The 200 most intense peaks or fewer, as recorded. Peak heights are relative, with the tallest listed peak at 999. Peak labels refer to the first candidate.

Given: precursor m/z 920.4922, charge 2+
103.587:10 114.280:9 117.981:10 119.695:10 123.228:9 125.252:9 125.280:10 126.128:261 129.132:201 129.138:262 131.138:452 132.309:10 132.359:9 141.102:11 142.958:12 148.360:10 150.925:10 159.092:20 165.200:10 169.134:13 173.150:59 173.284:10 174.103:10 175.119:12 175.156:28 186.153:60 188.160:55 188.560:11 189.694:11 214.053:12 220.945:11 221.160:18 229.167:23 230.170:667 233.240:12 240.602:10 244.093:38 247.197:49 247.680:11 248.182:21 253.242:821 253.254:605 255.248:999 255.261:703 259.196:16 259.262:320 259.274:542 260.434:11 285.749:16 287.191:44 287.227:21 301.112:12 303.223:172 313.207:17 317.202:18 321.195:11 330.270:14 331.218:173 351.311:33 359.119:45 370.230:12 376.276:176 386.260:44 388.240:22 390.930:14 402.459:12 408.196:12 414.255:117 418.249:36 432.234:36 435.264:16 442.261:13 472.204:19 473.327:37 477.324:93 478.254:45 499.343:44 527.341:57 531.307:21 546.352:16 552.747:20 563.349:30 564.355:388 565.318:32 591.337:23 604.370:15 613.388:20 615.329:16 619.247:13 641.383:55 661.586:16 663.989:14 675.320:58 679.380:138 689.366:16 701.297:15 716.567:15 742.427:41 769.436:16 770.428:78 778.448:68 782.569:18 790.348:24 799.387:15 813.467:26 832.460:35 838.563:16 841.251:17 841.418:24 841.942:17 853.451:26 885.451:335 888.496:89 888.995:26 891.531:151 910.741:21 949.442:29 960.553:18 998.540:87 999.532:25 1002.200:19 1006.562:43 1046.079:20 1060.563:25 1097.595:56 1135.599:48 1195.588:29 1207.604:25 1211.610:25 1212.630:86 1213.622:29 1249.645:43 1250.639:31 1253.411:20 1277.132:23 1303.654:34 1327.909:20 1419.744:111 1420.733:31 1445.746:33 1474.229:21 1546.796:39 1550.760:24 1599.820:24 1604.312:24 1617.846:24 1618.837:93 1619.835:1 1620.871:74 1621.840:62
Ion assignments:
376.28: y1
477.32: y2
564.36: y3
679.38: y4
778.45: y5
891.53: y6
1006.56: y7
1135.60: y8
1249.65: y9
331.22: b1
478.25: b2
591.34: b3
949.44: b6
414.26: b2-CH4SO
527.34: b3-CH4SO
641.38: b4-CH4SO
770.43: b5-CH4SO
885.45: b6-CH4SO
998.54: b7-CH4SO
1212.63: b9-CH4SO
303.22: a1
888.50: prec-CH4SO^2+
230.17: tag ion
126.13: reporter ion
129.13: reporter ion
129.14: reporter ion
131.14: reporter ion
889.00: prec-CH4SO^2+ isotope
1250.64: y9 isotope
Best match: [TMT6plex]-TM[Oxidation]LNEDLVDSTK[TMT6plex] - firm, 99%
Modifications: a TMT 6/10/11-plex tag on the N-terminus, oxidation on M2 and a TMT 6/10/11-plex tag on K12
Molecular formula: C72[13C]8H136N16[15N]2O28S
Monoisotopic mass: 1838.9701 Da
Intensity explained: 39%
Bond coverage: 11 of 11
Protein's organism: Mytilus galloprovincialis
Order not shown by the fragments: none

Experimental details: The sample was obtained from Mytilus galloprovincialis. The sample: material: oocytes; multiplexed conditions: seawater control, DMSO 1.5 M, ethylene glycol 1.5 M, each cryoprotectant with flash freezing or monitored slow freezing; fraction: 3. The protein sample was treated with trypsin for digestion. MS instrument: LTQ Orbitrap Elite.